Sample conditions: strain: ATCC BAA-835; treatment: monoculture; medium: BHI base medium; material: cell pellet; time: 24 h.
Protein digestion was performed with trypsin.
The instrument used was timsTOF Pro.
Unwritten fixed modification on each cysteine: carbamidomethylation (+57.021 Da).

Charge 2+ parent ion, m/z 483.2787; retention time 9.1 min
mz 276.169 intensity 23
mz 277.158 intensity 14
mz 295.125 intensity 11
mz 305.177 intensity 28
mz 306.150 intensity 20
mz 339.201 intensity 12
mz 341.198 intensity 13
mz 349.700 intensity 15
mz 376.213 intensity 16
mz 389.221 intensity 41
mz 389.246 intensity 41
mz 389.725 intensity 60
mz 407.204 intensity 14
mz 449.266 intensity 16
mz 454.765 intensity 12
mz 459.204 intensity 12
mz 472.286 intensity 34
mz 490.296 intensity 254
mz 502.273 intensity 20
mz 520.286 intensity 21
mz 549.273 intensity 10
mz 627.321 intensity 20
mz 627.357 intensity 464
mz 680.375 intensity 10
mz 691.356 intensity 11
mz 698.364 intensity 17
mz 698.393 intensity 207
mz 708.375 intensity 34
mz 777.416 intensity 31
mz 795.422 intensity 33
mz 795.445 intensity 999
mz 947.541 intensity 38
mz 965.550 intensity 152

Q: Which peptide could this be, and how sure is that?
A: GLPAHTITR
Estimated confidence: very high, 99%
Not ruled out: none found

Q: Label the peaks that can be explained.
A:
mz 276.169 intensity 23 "y2"
mz 277.158 intensity 14 "none"
mz 295.125 intensity 11 "none"
mz 305.177 intensity 28 "y5-H2O²⁺"
mz 306.150 intensity 20 "none"
mz 339.201 intensity 12 "b4"
mz 341.198 intensity 13 "none"
mz 349.700 intensity 15 "y6²⁺"
mz 376.213 intensity 16 "none"
mz 389.221 intensity 41 "y7-H2O²⁺"
mz 389.246 intensity 41 "y3"
mz 389.725 intensity 60 "none"
mz 407.204 intensity 14 "int PAHT"
mz 449.266 intensity 16 "none"
mz 454.765 intensity 12 "y8²⁺"
mz 459.204 intensity 12 "none"
mz 472.286 intensity 34 "y4-H2O"
mz 490.296 intensity 254 "y4"
mz 502.273 intensity 20 "none"
mz 520.286 intensity 21 "int PAHTI"
mz 549.273 intensity 10 "none"
mz 627.321 intensity 20 "none"
mz 627.357 intensity 464 "y5"
mz 680.375 intensity 10 "y6-H2O"
mz 691.356 intensity 11 "none"
mz 698.364 intensity 17 "none"
mz 698.393 intensity 207 "y6"
mz 708.375 intensity 34 "none"
mz 777.416 intensity 31 "none"
mz 795.422 intensity 33 "none"
mz 795.445 intensity 999 "y7"
mz 947.541 intensity 38 "none"
mz 965.550 intensity 152 "p"

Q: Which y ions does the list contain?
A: y2, y3, y4, y5, y6, y7 and y8.